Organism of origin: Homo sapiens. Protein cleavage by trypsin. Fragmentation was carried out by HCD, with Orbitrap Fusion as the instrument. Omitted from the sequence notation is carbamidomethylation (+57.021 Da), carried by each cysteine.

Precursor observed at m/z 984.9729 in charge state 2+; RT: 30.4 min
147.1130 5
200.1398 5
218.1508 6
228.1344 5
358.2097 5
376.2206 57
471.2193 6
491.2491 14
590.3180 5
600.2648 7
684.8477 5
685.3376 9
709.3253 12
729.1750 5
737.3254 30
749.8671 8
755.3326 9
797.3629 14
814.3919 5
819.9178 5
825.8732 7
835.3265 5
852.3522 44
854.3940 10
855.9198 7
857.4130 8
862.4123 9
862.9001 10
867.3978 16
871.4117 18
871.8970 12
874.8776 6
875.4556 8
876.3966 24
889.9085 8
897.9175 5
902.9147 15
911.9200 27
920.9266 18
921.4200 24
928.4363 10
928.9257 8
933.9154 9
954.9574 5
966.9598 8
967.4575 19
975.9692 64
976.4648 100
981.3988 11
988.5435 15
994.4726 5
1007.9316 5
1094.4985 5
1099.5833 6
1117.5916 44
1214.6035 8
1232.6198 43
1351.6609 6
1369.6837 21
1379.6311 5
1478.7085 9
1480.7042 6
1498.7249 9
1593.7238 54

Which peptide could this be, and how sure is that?
LNNEEHN(deam)ELREVDGTAK - 99%

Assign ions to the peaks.
precursor-NH3(2+) = 976.46, precursor-H2O(2+) = 975.97, y4 = 376.22, b13 = 1593.72, b7 = 852.35, y10 = 1117.59, y11 = 1232.62, b6 = 737.33, b16(2+) = 911.92, b15(2+) = 876.40, y12 = 1369.68, y15(2+) = 871.41, b15-H2O(2+) = 867.40, y9 = 988.54, b16-H2O(2+) = 902.91, b13(2+) = 797.36, y5 = 491.25, b8 = 981.40, y16(2+) = 928.44, y15-NH3(2+) = 862.90, b12 = 1478.71, y12(2+) = 685.34, y13 = 1498.72, y15-H2O(2+) = 862.41, y11-H2O = 1214.60, y13(2+) = 749.87, y8 = 875.46, b14(2+) = 825.87, b5 = 600.26, y13-H2O = 1480.70, y2 = 218.15, b4 = 471.22, y12-H2O = 1351.66, y10-H2O = 1099.58, b2 = 228.13, y4-H2O = 358.21, y1 = 147.11, b7-NH3 = 835.33, a2 = 200.14, b11 = 1379.63, y6 = 590.32, y14(2+) = 814.39, b9 = 1094.50

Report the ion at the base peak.
That's precursor-NH3(2+) at m/z 976.4648, in other words the whole peptide after loss of ammonia.

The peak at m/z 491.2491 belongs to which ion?
Ion: y5. m/z: 491.2491. Corresponds to the last 5 residues (DGTAK), charge 1+.

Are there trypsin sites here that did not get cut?
missed=1; after R10.

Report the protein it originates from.
Receptor-interacting serine/threonine-protein kinase 1 (RIPK1, Q13546), residues 168 to 184.